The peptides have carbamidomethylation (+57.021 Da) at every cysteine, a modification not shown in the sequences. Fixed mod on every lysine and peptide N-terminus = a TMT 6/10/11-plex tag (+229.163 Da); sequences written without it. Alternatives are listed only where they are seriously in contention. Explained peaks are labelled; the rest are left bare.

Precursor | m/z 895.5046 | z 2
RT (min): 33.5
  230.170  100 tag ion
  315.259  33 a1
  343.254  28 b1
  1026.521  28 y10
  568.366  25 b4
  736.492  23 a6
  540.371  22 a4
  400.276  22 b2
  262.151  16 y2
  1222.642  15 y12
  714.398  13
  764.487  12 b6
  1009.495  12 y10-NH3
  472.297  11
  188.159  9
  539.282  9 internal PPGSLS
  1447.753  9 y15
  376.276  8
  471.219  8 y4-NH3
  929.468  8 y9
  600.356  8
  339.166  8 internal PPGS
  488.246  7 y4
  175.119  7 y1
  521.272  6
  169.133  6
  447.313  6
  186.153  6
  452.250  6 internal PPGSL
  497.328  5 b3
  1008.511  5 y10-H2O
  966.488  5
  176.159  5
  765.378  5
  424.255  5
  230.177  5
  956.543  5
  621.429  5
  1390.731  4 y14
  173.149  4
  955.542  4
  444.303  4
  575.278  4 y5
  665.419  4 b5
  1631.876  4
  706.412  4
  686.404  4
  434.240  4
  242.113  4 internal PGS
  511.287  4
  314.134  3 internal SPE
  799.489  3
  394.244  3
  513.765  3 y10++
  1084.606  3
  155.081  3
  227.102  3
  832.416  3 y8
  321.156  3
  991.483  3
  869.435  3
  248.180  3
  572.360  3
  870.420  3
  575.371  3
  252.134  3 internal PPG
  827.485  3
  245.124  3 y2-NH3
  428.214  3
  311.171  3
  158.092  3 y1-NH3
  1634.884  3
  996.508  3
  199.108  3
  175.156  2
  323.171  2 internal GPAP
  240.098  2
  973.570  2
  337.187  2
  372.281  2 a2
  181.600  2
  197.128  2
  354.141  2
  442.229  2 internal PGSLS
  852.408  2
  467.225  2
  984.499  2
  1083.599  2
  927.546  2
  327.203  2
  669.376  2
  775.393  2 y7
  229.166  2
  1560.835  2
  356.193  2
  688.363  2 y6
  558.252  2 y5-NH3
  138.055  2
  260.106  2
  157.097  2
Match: LGPAPVPPGSLSPESR
Match confidence: 0.99
Modifications: only the fixed ones | Formula: C77[13C]4H133N20[15N]O24 | Calculated monoisotopic mass: 1788.9937 Da | Explained intensity: 66% | Backbone bonds with an ion: 14 of 15 | Protein: ADP-dependent glucokinase (Adpgk, G3V784) | Precursor neutral mass: 1788.995 Da

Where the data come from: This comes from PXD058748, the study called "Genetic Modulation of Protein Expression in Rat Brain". The analysed material came from Rattus norvegicus. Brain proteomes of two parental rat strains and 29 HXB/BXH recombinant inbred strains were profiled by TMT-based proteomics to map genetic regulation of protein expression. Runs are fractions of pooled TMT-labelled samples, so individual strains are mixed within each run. Conditions of this sample: material: whole brain. Peptides were produced with trypsin as the protease. Acquired on Orbitrap Fusion with HCD.